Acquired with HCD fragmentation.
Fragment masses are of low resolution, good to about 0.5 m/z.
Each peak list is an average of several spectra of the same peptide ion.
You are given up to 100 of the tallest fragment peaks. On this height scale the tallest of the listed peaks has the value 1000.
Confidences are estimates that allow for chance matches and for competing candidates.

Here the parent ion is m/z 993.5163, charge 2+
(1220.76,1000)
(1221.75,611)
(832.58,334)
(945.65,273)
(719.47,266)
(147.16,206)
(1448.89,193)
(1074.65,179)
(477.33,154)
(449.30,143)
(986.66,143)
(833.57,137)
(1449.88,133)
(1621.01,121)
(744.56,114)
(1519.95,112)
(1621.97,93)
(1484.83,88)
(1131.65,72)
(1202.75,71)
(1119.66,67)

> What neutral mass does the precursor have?
Applying (m/z − 1.00728) × 2 yields 1985.018 Da.

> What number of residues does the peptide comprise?
It has 17 residues.

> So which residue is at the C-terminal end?
Lysine, i.e. K.

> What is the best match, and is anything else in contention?
1) AFM[+15.9949]TADLPHELIELLEK - 99%

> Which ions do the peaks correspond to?
147.16 y1, 744.56 y6, 986.66 y8, 1220.76 y10, 1448.89 y12, 1519.95 y13, 1621.01 y14, 1484.83 b13, 1202.75 y10-H2O, 449.30 b4-H2O, 1221.75 y10 13C, 1449.88 y12 13C, 1621.97 y14 13C